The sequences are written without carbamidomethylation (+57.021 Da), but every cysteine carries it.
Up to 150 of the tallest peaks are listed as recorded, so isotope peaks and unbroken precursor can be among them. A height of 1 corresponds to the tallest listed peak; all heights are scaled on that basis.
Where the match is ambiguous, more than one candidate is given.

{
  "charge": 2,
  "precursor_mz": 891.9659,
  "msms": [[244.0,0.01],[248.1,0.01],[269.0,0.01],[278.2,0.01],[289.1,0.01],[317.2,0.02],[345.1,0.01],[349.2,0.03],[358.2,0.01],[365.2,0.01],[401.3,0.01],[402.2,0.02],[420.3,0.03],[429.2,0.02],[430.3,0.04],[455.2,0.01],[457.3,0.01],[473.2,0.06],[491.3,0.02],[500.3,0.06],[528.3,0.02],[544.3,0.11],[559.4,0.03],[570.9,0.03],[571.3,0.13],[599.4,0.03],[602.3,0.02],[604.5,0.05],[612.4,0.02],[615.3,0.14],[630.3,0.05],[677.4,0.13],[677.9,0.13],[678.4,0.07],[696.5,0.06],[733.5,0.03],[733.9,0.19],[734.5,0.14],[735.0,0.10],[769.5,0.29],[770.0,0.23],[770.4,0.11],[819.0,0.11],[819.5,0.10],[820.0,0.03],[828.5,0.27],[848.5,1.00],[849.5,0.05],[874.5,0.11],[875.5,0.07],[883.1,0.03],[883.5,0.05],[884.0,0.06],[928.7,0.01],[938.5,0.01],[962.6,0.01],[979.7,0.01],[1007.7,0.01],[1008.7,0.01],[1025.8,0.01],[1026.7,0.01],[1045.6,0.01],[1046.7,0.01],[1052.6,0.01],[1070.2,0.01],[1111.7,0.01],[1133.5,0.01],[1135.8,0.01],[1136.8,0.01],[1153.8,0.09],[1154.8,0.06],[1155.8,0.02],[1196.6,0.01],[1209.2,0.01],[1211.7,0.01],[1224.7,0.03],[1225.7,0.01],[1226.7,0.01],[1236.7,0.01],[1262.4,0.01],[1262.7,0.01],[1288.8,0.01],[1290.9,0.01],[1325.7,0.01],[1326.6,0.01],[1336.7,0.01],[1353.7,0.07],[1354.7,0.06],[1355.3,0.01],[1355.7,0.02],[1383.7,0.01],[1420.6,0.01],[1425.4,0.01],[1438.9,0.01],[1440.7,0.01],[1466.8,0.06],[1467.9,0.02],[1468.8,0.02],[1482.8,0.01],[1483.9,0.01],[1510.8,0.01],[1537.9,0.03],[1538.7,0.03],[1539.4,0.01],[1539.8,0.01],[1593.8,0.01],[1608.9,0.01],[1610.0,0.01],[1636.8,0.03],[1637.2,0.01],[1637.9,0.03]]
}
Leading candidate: MMETHPERVIEIAVK
Reliability: high
Alternative assignments: none
Modifications: none | Formula: C77H131N21O23S2 | Intensity explained: 34% | Source protein: Large ribosomal subunit protein uL13 (rplM, A0A1E7YR85) | Position in protein: 92-106
Assignments: y4 (430.3) | y5 (559.4) | a5 (602.3) | b5-H2O (612.4) | b5 (630.3) | b11^2 (677.4) | y12^2 (696.5) | b12^2 (733.9) | b13^2 (769.5) | b14^2 (819.0) | a7 (828.5) | parent-H2O^2 (883.1) | y10 (1153.8) | y10 isotope (1154.8) | b10 (1224.7) | b10 isotope (1225.7) | b11 (1353.7) | b11 isotope (1354.7) | b12 (1466.8) | b12 isotope (1467.9) | b13 (1537.9) | b13 isotope (1538.7) | b14 (1636.8)

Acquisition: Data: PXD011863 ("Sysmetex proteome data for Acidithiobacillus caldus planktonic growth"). Sample: Acidithiobacillus caldus. Experimental condition: material: planktonic cells. Proteolysis: trypsin. Spectra from LTQ Orbitrap Elite. MS2 resolution: low (0.5 m/z tolerance).